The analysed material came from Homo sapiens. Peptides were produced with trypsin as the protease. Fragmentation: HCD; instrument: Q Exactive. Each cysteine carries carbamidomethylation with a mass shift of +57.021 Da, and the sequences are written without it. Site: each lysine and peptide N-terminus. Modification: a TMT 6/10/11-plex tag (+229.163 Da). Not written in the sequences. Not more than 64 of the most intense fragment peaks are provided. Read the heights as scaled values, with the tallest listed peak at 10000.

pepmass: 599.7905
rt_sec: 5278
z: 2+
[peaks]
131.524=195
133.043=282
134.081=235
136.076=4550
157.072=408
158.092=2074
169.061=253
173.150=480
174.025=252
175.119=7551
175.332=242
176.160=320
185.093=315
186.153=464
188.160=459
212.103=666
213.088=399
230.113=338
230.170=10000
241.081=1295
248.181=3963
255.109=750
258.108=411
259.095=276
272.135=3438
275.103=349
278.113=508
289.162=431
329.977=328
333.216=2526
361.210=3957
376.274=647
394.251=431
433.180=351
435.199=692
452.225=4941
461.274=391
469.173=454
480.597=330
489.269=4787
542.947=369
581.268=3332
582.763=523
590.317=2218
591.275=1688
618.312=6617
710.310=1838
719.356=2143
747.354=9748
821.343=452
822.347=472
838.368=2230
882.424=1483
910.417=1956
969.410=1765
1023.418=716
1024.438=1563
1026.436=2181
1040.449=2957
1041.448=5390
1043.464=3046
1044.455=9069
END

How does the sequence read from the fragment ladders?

The neutral mass of the precursor (m/z 599.7905, 2+) is 1197.566 Da.

y ions in order from the C-terminus, measured from water plus a proton (19.018):
y1 175.119: +156.101 = R
y2 289.162: +114.043 = N
y3 452.225: +163.063 = Y
y4 581.268: +129.043 = E
y5 710.310: +129.042 = E
y6 838.368: +128.058 = Q
Gap from the last y ion to MH+: 360.21 = M with the terminal +229.16

b ions in order from the N-terminus, measured from a proton (1.007):
b1 361.210: +360.203 = M with the terminal +229.16
b2 489.269: +128.059 = Q
b3 618.312: +129.043 = E
b4 747.354: +129.042 = E
b5 910.417: +163.063 = Y
The last b ion falls 270.15 short of MH+ minus water, which corresponds to a gap (could be N + R, in either order)

matched_peptide = MQEEYNR; calculated_mass = 1197.565 Da.

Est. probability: 0.99
Fragment ions:
- imm(Y), 136.076
- y1-NH3, 158.092
- y1, 175.119
- QE-CO internal, 230.113
- cleaved tag, 230.170
- EE-H2O internal, 241.081
- QE internal, 258.108
- EE internal, 259.095
- y2-NH3, 272.135
- YN internal, 278.113
- y2, 289.162
- a1, 333.216
- b1, 361.210
- y3-NH3, 435.199
- y3, 452.225
- a2, 461.274
- b2, 489.269
- y4, 581.268
- a3, 590.317
- prec-NH3++, 591.275
- b3, 618.312
- y5, 710.310
- a4, 719.356
- b4, 747.354
- y6-NH3, 821.343
- y6-NH3 isotope, 822.347
- y6, 838.368
- a5, 882.424
- b5, 910.417